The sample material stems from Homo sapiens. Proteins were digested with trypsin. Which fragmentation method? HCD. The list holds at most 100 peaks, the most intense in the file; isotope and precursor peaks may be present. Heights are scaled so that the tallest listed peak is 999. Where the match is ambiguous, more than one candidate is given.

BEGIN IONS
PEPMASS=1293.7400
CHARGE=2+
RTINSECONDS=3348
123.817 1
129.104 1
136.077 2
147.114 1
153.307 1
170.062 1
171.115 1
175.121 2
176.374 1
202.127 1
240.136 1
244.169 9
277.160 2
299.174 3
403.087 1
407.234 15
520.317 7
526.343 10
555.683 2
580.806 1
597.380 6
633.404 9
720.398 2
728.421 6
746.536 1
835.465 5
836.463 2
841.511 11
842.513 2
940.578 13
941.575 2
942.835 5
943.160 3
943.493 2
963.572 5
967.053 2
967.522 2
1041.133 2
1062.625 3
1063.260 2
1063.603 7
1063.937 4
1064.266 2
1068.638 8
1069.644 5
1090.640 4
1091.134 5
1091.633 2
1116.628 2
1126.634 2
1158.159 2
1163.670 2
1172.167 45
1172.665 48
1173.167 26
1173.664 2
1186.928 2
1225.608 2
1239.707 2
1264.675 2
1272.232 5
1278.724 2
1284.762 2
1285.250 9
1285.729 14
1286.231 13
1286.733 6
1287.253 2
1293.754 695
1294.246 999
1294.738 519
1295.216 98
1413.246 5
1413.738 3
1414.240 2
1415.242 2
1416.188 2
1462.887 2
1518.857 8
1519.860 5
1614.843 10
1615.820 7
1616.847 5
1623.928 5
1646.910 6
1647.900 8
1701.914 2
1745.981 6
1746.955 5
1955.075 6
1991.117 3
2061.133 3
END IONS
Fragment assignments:
y1+ +K: 147.114
y2+ +P: 244.169
y3+ +Y: 407.234
y4+ +L: 520.317
y5+ +I: 633.404
y7+ +SD: 835.465
y8+ +K: 963.572
y9+ +V: 1062.625
y13+: 1518.857
y14+ +Q: 1646.910
y15+ +V: 1745.981
y18+ +AML: 2061.133
b2+ +GI: 171.115
b3+ +Q: 299.174
b5+ +KV: 526.343
b6+ +A: 597.380
b7+ +M: 728.421
b8+ +L: 841.511
b9+ +V: 940.578
b10+ +Q: 1068.638
b12+ +GN: 1239.707
b15+ +WVV: 1623.928
b20++: 1090.640
b21++ +Y: 1172.167
y1-H2O+: 129.104
precursor-NH3++: 1285.250
internal LY: 277.160
Y immonium: 136.077
y7+ isotope: 836.463
b8+ isotope: 842.513
b9+ isotope: 941.575
b10+ isotope: 1069.644
b20++ isotope: 1091.134
b20++ 2nd isotope: 1091.633
b21++ isotope: 1172.665
b21++ 2nd isotope: 1173.167
b21++ 3rd isotope: 1173.664
y13+ isotope: 1519.860
y14+ isotope: 1647.900
Candidate: GIQKVAMLVQGNWVVKSDILYPK - 99%
Modifications: none; Calculated mass: 2585.4404 Da; Matched intensity: 11%; Bonds covered: 17 of 22; Source protein: DNA-directed RNA polymerase III subunit RPC5 (POLR3E, Q9NVU0); Position in protein: 313-335; Organism: Homo sapiens